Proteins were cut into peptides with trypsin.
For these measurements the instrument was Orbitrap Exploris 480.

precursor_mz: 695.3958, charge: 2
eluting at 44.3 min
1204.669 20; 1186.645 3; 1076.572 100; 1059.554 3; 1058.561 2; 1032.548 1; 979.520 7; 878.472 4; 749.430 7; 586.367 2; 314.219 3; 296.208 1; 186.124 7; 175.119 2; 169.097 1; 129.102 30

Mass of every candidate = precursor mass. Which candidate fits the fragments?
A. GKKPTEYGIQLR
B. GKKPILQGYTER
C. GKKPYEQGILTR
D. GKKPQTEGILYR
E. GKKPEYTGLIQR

Which one? A, GKKPTEYGIQLR. Ion matches (b and y): 9 for A, 6 for B, 6 for C, 6 for D and 7 for E.

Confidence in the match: confident, 99%
Assignments: b2-NH3 = 169.10, y1 = 175.12, b2 = 186.12, b3-H2O = 296.21, b3 = 314.22, y5 = 586.37, y6 = 749.43, y7 = 878.47, y8 = 979.52, y9-H2O = 1058.56, y9-NH3 = 1059.55, y9 = 1076.57, y10 = 1204.67